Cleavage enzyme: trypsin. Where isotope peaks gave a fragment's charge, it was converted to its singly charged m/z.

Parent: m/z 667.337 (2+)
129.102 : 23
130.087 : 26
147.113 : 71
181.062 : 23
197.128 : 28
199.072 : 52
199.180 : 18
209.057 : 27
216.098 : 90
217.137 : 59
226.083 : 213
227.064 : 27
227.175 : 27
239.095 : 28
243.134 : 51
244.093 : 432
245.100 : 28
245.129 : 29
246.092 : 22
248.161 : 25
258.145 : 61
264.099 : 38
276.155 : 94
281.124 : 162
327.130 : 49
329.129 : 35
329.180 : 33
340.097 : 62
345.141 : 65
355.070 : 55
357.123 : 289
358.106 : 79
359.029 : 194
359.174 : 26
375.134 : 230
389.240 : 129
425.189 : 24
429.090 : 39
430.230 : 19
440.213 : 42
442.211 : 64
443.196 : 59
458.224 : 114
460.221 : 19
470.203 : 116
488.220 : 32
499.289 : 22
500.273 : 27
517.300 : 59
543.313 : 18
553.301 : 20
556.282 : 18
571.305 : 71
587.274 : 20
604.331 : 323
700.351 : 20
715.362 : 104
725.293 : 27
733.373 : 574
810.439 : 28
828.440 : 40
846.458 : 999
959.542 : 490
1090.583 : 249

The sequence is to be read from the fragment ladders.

The neutral mass of the precursor (m/z 667.337, 2+) is 1332.659 Da.

y-ion series, C-terminus onward, starting at 19.018 (water plus a proton):
y1 147.113: +128.095 = K
y2 276.155: +129.042 = E
y3 389.240: +113.085 = L/I
y4 517.300: +128.060 = Q
y5 604.331: +87.031 = S
y6 733.373: +129.042 = E
y7 846.458: +113.085 = L/I
y8 959.542: +113.084 = L/I
y9 1090.583: +131.041 = M
Subtract the last y ion from the whole peptide (MH+): 243.08 = a gap that could be D + Q, or E + N, or G + W

From a start of one proton (1.007), the b ions read from the N-terminal end:
b2 244.093: +243.086 = a gap that could be D + Q, or E + N, or G + W
b3 375.134: +131.041 = M
b4 488.220: +113.086 = L/I

These singly charged ions give only part of the sequence: [243.086]MLLESQLEK. Any L could be I.

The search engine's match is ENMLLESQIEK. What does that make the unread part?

243.086 Da is EN, whose residues add up to 243.086.
Calculated mass 1332.660 Da; observed 1332.659 Da.

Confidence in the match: very strong, 99%
Fragment ions: 846.46: y7; 733.37: y6; 959.54: y8; 244.09: b2; 604.33: y5; 357.12: b3-H2O; 1090.58: y9; 375.13: b3; 226.08: b2-H2O; 389.24: y3; 470.20: b4-H2O; 458.22: int(LESQ); 715.36: y6-H2O; 276.16: y2; 216.10: a2; 358.11: b3-NH3; 147.11: y1; 345.14: int(ESQ); 258.15: y2-H2O; 517.30: y4; 243.13: int(LE); 327.13: int(ESQ-H2O); 828.44: y7-H2O; 329.18: int(SQI); 488.22: b4; 500.27: y4-NH3; 227.06: b2-NH3; 227.18: int(LL); 359.17: int(NML); 130.09: y1-NH3; 129.10: y1-H2O; 499.29: y4-H2O; 246.09: int(NM); 460.22: a4; 199.18: int(LL-CO)